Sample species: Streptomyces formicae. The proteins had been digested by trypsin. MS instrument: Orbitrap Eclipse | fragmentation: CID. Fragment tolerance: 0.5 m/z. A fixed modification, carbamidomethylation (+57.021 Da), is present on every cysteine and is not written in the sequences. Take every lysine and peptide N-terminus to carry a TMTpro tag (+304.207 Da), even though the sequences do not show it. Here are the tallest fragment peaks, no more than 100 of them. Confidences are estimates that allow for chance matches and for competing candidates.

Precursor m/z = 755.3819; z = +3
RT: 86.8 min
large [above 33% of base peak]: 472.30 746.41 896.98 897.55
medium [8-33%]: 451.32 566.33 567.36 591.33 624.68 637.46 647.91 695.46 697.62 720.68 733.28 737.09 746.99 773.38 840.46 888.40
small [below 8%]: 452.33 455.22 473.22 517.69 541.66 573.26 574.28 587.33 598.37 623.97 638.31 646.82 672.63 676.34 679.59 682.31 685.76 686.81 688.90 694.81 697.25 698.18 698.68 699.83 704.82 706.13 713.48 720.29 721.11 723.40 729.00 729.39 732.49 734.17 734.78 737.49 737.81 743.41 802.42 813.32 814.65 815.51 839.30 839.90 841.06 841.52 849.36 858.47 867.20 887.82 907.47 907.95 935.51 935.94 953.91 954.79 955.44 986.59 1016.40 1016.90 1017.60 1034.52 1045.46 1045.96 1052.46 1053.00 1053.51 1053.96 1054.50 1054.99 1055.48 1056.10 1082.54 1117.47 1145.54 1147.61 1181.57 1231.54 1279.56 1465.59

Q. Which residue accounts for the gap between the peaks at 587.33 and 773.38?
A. The match is tryptophan (W): gap 186.05, residue mass 186.08.

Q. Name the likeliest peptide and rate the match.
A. RELMAELTQDWDPAER
Certainty: 99%

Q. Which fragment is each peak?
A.
896.98	b12^2
472.30	y4
746.41	b10^2
888.40	y7
773.38	y6
624.68	b8^2
473.22	y4 13C
1016.40	y8
587.33	y5
1117.47	y9
1147.61	b7
1034.52	b6

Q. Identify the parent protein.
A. Transcriptional regulator, MarR family (KY5_5098c, A0A291QF24), residues 123 to 138.

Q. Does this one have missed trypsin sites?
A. Cleavage was missed after R1, for a total of 1.

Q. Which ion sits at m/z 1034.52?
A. m/z: 1034.52 | Ion: b6 | Description: the first 6 residues (RELMAE), charge 1+

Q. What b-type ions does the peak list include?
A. b6, b7, b8, b10 and b12.